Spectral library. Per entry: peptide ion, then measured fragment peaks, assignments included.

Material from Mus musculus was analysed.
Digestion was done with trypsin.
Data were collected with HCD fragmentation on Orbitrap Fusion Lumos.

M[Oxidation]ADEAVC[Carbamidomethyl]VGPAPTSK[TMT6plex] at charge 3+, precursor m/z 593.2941
[133.043, 10] immonium C(cam)
[141.102, 5] int(PA-CO)
[155.082, 8] b2-CH4SO
[169.097, 4] int(PA)
[171.113, 6] int(AV)
[178.200, 4]
[178.206, 2]
[181.097, 1] int(PT-H2O)
[191.085, 4] a2
[198.124, 1]
[199.108, 4] int(PT)
[201.087, 1] int(EA)
[219.080, 7] b2
[226.119, 4] int(GPA)
[230.170, 11] cleaved tag
[232.111, 5] int(VC[Carbamidomethyl]-CO)
[245.077, 2] int(DE)
[252.098, 1]
[254.150, 1] int(VGP)
[260.106, 4] int(VC[Carbamidomethyl])
[270.109, 2] b3-CH4SO
[313.198, 2]
[316.097, 3] b3-H2O
[316.114, 7] int(ADE)
[316.133, 1]
[317.129, 5] int(C[Carbamidomethyl]VG)
[318.148, 1]
[322.203, 2] y4-H2O 2+
[330.112, 1]
[331.144, 1] int(AVC[Carbamidomethyl])
[331.208, 20] y4 2+
[334.107, 6] b3
[351.642, 2]
[360.122, 1]
[376.276, 13] y1
[387.151, 3] int(ADEA)
[397.147, 2]
[399.151, 1] b4-CH4SO
[401.176, 2]
[415.183, 1] int(DEAV)
[429.181, 1]
[433.176, 1]
[445.140, 1] b4-H2O
[445.298, 1] y2-H2O
[463.150, 9] b4
[463.308, 38] y2
[470.188, 3] b5-CH4SO
[486.220, 1]
[488.181, 1]
[489.165, 2]
[494.138, 1]
[504.279, 1]
[506.192, 2] a5
[516.176, 4] b5-H2O
[528.335, 1]
[534.187, 18] b5
[546.345, 3] y3-H2O
[551.246, 2]
[561.331, 2]
[564.356, 39] y3
[569.257, 5] b6-CH4SO
[574.340, 11]
[588.234, 2]
[603.207, 2]
[605.260, 3] a6
[615.245, 4] b6-H2O
[617.382, 2]
[633.255, 13] b6
[643.398, 8] y4-H2O
[660.405, 3]
[661.408, 100] y4
[684.265, 1]
[694.216, 1]
[702.276, 6]
[714.435, 1] y5-H2O
[729.287, 2] b7-CH4SO
[732.445, 12] y5
[765.290, 1] a7
[775.274, 2] b7-H2O
[793.285, 10] b7
[829.498, 12] y6
[850.306, 2]
[868.508, 1] y7-H2O
[885.377, 2] b9-CH4SO
[886.519, 9] y7
[931.365, 1] b9-H2O
[949.374, 3] b9
Probability: 99%

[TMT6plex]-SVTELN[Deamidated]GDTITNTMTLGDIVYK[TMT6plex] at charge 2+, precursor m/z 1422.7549
[138.055, 3]
[173.150, 4]
[176.159, 4]
[178.203, 32]
[186.153, 4]
[187.144, 3] int(TI-CO)
[188.160, 5]
[215.139, 3] int(TI)
[216.098, 4] int(TN)
[230.170, 62] cleaved tag
[230.179, 2]
[286.140, 4] int(LN[Deamidated]G)
[288.082, 3] int(N[Deamidated]GD)
[289.207, 11] a1
[299.192, 3]
[317.146, 3] int(TNT)
[317.202, 41] b1
[371.120, 3]
[376.276, 53] y1
[385.207, 2] int(GDIV)
[386.259, 2]
[387.187, 4] int(GDTI)
[388.276, 17] a2
[389.130, 4] int(N[Deamidated]GDT)
[398.260, 5] b2-H2O
[401.166, 2] int(LN[Deamidated]GD)
[416.271, 32] b2
[430.175, 4]
[473.292, 5]
[473.329, 3]
[484.204, 3]
[489.323, 4] a3
[499.308, 5] b3-H2O
[502.215, 3]
[517.318, 36] b3
[539.339, 71] y2
[565.283, 2]
[574.288, 2]
[574.790, 2]
[602.335, 6]
[618.366, 26] a4
[620.397, 3] y3-H2O
[628.350, 11] b4-H2O
[638.407, 41] y3
[644.306, 3]
[646.360, 100] b4
[731.449, 9] a5
[741.432, 3] b5-H2O
[751.491, 44] y4
[759.445, 46] b5
[776.469, 3]
[777.455, 9]
[780.388, 3]
[788.902, 4]
[789.401, 5]
[800.339, 2]
[802.485, 2]
[828.470, 3]
[856.461, 4] b6-H2O
[866.517, 12] y5
[873.484, 5]
[874.471, 85] b6
[923.538, 38] y6
[931.493, 8] b7
[1028.507, 6] b8-H2O
[1036.622, 16] y7
[1045.534, 7]
[1046.521, 35] b8
[1103.542, 2]
[1120.573, 2]
[1129.557, 10] b9-H2O
[1137.670, 15] y8
[1146.580, 4]
[1147.569, 19] b9
[1214.645, 3]
[1216.620, 4]
[1232.658, 6] a10
[1242.641, 6] b10-H2O
[1260.652, 12] b10
[1268.712, 8] y9
[1343.691, 5] b11-H2O
[1344.691, 5] b11-H2O isotope
[1361.702, 8] b11
[1369.758, 9] y10
[1414.249, 5] prec-NH3 2+
[1458.729, 3]
[1475.741, 6] b12
[1483.801, 6] y11
[1484.802, 7] y11 isotope
[1532.781, 2]
[1559.775, 4] b13-NH3
[1567.837, 2]
[1576.790, 4] b13
[1577.793, 5] b13 isotope
[1584.846, 8] y12
[1698.931, 3]
[1791.863, 3] b15-NH3
[1799.977, 4]
[1808.874, 2] b15
[1971.028, 5] y16
Probability: 99%

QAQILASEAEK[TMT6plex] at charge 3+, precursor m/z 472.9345
[120.081, 4]
[136.076, 1]
[141.066, 3] int(AS-H2O)
[147.076, 2]
[154.098, 2]
[155.082, 11]
[159.076, 2] int(AS)
[171.076, 2]
[172.108, 2] a2
[173.092, 6] int(EA-CO)
[173.150, 2]
[175.119, 2]
[176.160, 2]
[178.200, 9]
[178.206, 4]
[182.092, 4] b2-H2O
[183.076, 8] b2-NH3
[185.128, 2] int(LA)
[189.087, 7] int(SE-CO)
[195.076, 1]
[196.144, 1]
[197.128, 4]
[198.124, 1]
[199.071, 7] int(SE-H2O)
[199.181, 3] int(IL-CO)
[200.103, 14] b2
[201.087, 4] int(EA)
[201.123, 2]
[207.129, 3]
[214.155, 4] int(QI-CO)
[217.082, 9] int(SE)
[227.175, 3] int(IL)
[230.170, 48] cleaved tag
[242.150, 4] int(QI)
[244.158, 5] y2-H2O 2+
[248.181, 2]
[254.150, 2]
[268.166, 2]
[269.223, 2]
[270.109, 3] int(ASE-H2O)
[283.141, 2]
[287.135, 2]
[288.118, 2] int(ASE)
[310.151, 13] b3-H2O
[311.135, 26] b3-NH3
[313.187, 8] int(AQI)
[313.244, 3]
[315.260, 5]
[316.200, 1]
[318.213, 2]
[319.210, 2]
[328.162, 22] b3
[330.270, 2]
[331.254, 2]
[338.208, 3]
[343.255, 5]
[355.235, 2] int(QIL)
[359.249, 3] y1-NH3
[364.697, 1]
[375.273, 2]
[376.276, 100] y1
[379.198, 2]
[384.224, 2]
[386.260, 2]
[387.130, 2]
[395.241, 3]
[396.225, 6]
[413.251, 3] a4
[420.152, 2]
[423.235, 11] b4-H2O
[424.219, 9] b4-NH3
[426.271, 2] int(AQIL)
[433.297, 3]
[441.246, 13] b4
[455.319, 2]
[475.344, 2]
[487.308, 12] y2-H2O
[489.361, 4]
[493.288, 1]
[505.319, 52] y2
[536.320, 4] b5-H2O
[538.306, 2]
[554.330, 3] b5
[558.346, 3] y3-H2O
[576.356, 40] y3
[602.372, 8]
[603.375, 13]
[608.362, 1]
[626.371, 2]
[677.380, 1]
[687.388, 6] y4-H2O
[695.390, 2]
[705.398, 4] y4
[787.492, 2]
[788.494, 2]
[790.501, 3]
[791.501, 3]
[792.430, 4] y5
[793.433, 4]
[863.467, 3] y6
Probability: 99%